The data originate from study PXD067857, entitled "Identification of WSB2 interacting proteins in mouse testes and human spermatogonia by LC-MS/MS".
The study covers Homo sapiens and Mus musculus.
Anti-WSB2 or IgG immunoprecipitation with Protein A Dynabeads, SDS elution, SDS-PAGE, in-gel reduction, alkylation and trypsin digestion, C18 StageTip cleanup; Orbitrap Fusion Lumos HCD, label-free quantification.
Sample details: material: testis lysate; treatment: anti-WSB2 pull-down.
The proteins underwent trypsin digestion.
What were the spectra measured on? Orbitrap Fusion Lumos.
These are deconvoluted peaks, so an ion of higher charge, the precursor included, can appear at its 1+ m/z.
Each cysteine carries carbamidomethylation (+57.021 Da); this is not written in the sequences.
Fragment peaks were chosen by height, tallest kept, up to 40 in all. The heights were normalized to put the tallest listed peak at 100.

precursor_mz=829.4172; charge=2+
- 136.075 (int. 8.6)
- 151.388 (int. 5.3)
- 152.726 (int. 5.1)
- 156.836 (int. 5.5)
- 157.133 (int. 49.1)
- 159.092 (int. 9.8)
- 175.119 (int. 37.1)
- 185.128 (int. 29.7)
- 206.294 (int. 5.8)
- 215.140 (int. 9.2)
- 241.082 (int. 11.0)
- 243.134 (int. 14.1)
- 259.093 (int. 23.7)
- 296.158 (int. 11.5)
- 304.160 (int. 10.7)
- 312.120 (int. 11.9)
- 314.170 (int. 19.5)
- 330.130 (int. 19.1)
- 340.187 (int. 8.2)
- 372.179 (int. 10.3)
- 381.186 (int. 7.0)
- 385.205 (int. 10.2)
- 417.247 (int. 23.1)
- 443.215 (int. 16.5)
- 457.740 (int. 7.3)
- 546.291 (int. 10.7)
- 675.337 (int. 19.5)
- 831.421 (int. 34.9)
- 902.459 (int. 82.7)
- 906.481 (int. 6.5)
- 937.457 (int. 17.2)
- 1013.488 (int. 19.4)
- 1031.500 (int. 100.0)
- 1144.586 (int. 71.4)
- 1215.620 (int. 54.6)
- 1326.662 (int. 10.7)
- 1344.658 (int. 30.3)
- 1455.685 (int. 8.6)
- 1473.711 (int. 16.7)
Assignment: ALEEALEAK[Formyl]EELER
Certainty: highly likely
Precursor mass error: -0.5 ppm; Matched intensity: 90%; Backbone bonds with an ion: 12 of 13; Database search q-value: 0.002
Ion assignments:
175.12,y1 +R
304.16,y2 +E
417.25,y3 +L
546.29,y4 +E
675.34,y5 +E
831.42,y6 +K[Formyl]
902.46,y7 +A
1031.50,y8 +E
1144.59,y9 +L
1215.62,y10 +A
1344.66,y11 +E
1473.71,y12 +E
185.13,b2 +AL
314.17,b3 +E
443.22,b4 +E
1013.49,y8-H2O
1326.66,y11-H2O
1455.69,y12-H2O
296.16,b3-H2O
157.13,a2
215.14,int. LE-CO
241.08,int. EE-H2O
243.13,int. LE
259.09,int. EE
312.12,int. EEA-H2O
330.13,int. EEA
372.18,int. LEE
385.21,int. ALEA